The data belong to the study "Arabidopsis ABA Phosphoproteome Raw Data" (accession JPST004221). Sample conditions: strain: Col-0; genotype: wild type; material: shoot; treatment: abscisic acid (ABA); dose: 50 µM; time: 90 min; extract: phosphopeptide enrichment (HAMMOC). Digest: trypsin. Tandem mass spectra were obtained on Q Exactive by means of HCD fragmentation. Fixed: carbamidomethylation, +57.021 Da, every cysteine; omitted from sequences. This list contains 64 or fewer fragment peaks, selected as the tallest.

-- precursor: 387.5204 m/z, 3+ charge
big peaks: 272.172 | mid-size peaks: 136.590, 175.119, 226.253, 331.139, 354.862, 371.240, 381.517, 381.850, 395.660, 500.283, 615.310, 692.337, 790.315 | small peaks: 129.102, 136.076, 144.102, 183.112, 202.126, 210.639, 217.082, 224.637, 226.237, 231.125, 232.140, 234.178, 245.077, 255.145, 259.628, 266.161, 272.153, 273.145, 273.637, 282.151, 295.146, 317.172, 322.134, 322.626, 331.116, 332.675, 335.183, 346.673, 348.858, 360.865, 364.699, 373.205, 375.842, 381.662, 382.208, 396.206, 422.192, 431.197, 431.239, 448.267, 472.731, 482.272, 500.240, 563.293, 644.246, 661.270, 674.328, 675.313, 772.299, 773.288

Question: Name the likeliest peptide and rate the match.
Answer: KHS[Phospho]LDEVPR
How sure: 99%

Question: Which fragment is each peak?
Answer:
175.119 → y1
272.172 → y2
136.590 → y2++
371.240 → y3
500.283 → y4
615.310 → y5
364.699 → y6++
266.161 → b2
217.082 → b3++
661.270 → b5
331.139 → b5++
790.315 → b6
395.660 → b6++
255.145 → y2-NH3
482.272 → y4-H2O
335.183 → b3-H3PO4
448.267 → b4-H3PO4
224.637 → b4-H3PO4++
563.293 → b5-H3PO4
644.246 → b5-NH3
282.151 → b5-H3PO4++
322.134 → b5-H2O++
322.626 → b5-NH3++
692.337 → b6-H3PO4
772.299 → b6-H2O
773.288 → b6-NH3
346.673 → b6-H3PO4++
396.206 → b7-H3PO4++
354.862 → prec-H3PO4+++
381.517 → prec-H2O+++
245.077 → DE internal
381.850 → prec-H2O+++ iso1

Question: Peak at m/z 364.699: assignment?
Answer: m/z 364.699 corresponds to y6++, i.e. the last 6 residues (LDEVPR), charge 2+.